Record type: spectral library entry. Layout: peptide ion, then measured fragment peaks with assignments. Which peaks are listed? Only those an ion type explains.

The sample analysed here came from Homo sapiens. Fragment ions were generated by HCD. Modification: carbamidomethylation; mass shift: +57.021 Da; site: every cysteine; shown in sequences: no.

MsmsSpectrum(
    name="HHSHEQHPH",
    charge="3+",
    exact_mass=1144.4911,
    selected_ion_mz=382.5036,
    mz_values=[101.071, 102.055, 110.072, 138.066, 156.077, 197.103, 225.098, 235.119, 247.130, 250.112, 253.129, 275.125, 314.632, 344.147, 354.140, 362.157, 372.177, 376.500, 377.156, 378.662, 390.188, 392.678, 395.167, 436.193, 447.191, 491.200, 495.718, 499.217, 504.723, 518.247, 532.226, 628.260, 629.277, 647.296, 728.323, 738.306, 756.318, 784.345, 871.376],
    intensity_values=[1, 3, 100, 2, 24, 1, 6, 17, 2, 4, 22, 10, 2, 2, 1, 2, 1, 1, 2, 4, 1, 2, 4, 3, 4, 1, 2, 2, 5, 1, 1, 2, 1, 2, 2, 2, 9, 1, 1],
    ann=["imm. Q", "imm. E", "imm. H", "b2(2+)", "y1", "internal-HS-28", "internal-HS", "y2-18", "a2", "b4(2+)", "y2", "b2", "b5(2+)", "b3-18", "internal-SHE", "b3", "y3-18", "precursor-18(3+)", "internal-HEQ-18", "b6(2+)", "y3", "y6(2+)", "internal-HEQ", "y7(2+)", "b7(2+)", "internal-HSHE", "b8(2+)", "b4", "y8(2+)", "y4", "internal-HEQH", "b5", "y5-18", "y5", "a6", "b6-18", "b6", "y6", "y7"]
)
Estimated probability: 99%

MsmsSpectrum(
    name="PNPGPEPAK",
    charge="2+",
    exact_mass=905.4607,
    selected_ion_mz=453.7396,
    mz_values=[129.103, 130.087, 147.113, 155.082, 169.098, 184.109, 195.077, 212.104, 218.150, 227.103, 252.134, 284.125, 292.130, 297.193, 315.204, 348.191, 349.152, 381.178, 426.237, 541.299, 549.269, 592.278, 598.322, 677.363, 695.375, 792.393, 809.414],
    intensity_values=[15, 4, 6, 3, 2, 17, 5, 52, 3, 6, 2, 2, 2, 3, 25, 13, 3, 20, 2, 11, 4, 2, 13, 6, 100, 2, 7],
    ann=["y1-18", "y1-17", "y1", "internal-PG", "internal-PA", "a2", "b2-17", "b2", "y2", "internal-PE", "internal-PGP", "internal-GPE", "b3-17", "y3-18", "y3", "y7(2+)", "b4-17", "internal-PGPE", "y4-18", "y5", "internal-PGPEPA", "b6", "y6", "y7-18", "y7", "y8-17", "y8"]
)
Estimated probability: 99%

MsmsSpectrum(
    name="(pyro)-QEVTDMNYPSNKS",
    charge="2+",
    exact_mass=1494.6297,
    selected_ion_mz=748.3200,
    mz_values=[136.077, 234.147, 241.084, 299.138, 312.157, 340.153, 423.187, 427.232, 435.223, 441.203, 532.276, 538.217, 556.229, 695.342, 809.388, 940.418, 964.384, 1055.448],
    intensity_values=[7, 7, 7, 5, 4, 12, 11, 26, 6, 18, 100, 29, 29, 22, 7, 10, 11, 16],
    ann=["imm. Y", "y2", "b2", "internal-PSN", "a3", "b3", "b4-18", "internal-PSNK", "y4", "b4", "y5", "b5-18", "b5", "y6", "y7", "y8", "b8", "y9"]
)
Estimated probability: 90%

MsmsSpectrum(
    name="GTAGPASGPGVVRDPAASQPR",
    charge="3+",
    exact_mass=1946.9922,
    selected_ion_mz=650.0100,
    mz_values=[127.087, 131.082, 141.067, 155.083, 159.078, 169.098, 175.119, 212.105, 226.119, 269.125, 287.136, 437.213, 548.799, 549.299, 573.639, 675.369, 703.882, 726.396, 747.395, 782.923, 831.442, 859.946, 860.455, 895.466],
    intensity_values=[3, 3, 8, 7, 7, 5, 4, 9, 6, 6, 9, 4, 6, 8, 6, 51, 81, 34, 76, 27, 100, 40, 48, 17],
    ann=["internal-GP-28", "a2", "b2-18", "internal-GP", "b2", "internal-PA", "y1", "b3-18", "internal-QP", "b4-18", "b4", "b6-18", "y10(2+)", "y10(2+) iso1", "y18(3+)", "y13(2+)", "y14(2+)", "y7", "y15(2+)", "y16(2+)", "y17(2+)", "y18(2+)", "y18(2+) iso1", "y19(2+)"]
)
Estimated probability: 99%

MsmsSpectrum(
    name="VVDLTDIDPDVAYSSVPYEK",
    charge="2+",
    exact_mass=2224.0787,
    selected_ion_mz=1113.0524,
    mz_values=[136.075, 147.113, 171.149, 199.144, 201.123, 213.087, 215.103, 215.139, 217.082, 229.118, 233.129, 258.145, 261.124, 276.156, 284.161, 312.155, 314.171, 328.114, 328.187, 330.166, 383.193, 390.166, 399.259, 427.183, 427.256, 429.235, 439.218, 445.193, 510.290, 518.258, 528.305, 536.272, 546.254, 625.320, 635.340, 643.331, 722.372, 809.405, 1043.504, 1354.654, 1469.679],
    intensity_values=[4, 4, 15, 14, 15, 6, 4, 3, 6, 12, 8, 7, 10, 10, 5, 17, 52, 3, 6, 13, 8, 14, 6, 13, 6, 6, 7, 22, 4, 8, 6, 100, 6, 8, 7, 12, 10, 13, 9, 33, 14],
    ann=["imm. Y", "y1", "a2", "b2", "internal-DL-28", "internal-DP", "internal-VD", "internal-LT", "internal-TD", "internal-DL", "internal-PY-28", "y2-18", "internal-PY", "y2", "internal-SVP", "internal-PDV", "b3", "internal-DPD", "internal-VDL", "internal-DLT", "internal-PDVA", "internal-PYE", "a4", "internal-DPDV", "b4", "internal-VDLT", "y3", "internal-DLTD", "b5-18", "y4-18", "b5", "y4", "internal-PDVAY", "b6-18", "y5", "b6", "y6", "y7", "y9", "y12", "y13"]
)
Estimated probability: 99%